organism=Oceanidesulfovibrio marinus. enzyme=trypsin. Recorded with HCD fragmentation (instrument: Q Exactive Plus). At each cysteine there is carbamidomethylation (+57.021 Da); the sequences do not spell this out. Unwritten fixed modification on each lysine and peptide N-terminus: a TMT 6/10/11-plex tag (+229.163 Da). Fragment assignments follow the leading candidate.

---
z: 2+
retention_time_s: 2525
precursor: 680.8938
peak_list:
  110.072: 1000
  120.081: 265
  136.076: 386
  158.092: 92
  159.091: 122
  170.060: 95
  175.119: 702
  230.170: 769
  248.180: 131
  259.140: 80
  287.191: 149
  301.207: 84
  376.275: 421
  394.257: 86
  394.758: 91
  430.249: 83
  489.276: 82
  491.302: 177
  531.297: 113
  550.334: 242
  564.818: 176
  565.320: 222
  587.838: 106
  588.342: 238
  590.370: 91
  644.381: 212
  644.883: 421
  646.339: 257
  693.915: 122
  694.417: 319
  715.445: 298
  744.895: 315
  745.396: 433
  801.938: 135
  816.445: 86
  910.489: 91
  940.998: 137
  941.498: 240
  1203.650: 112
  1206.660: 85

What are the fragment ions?
immonium F at 120.081; y1-17 at 158.092; y1 at 175.119; whole tag at 230.170; y2-17 at 259.140; b1 at 287.191; y9^2+ at 489.276; b4 at 646.339; y7 at 715.445; b6 at 816.445

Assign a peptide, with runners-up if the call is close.
* GPFN[+0.9840]GIVAVTR (fairly confident)

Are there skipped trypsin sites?
The peptide contains none.

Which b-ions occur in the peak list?
b1, b4 and b6.

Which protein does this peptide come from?
Xanthine phosphoribosyltransferase (DQK91_01570, A0A6P1ZLF6), residues 33 to 43.

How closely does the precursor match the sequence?
That is an error of +1.3 ppm, since the calculated m/z is 680.8929.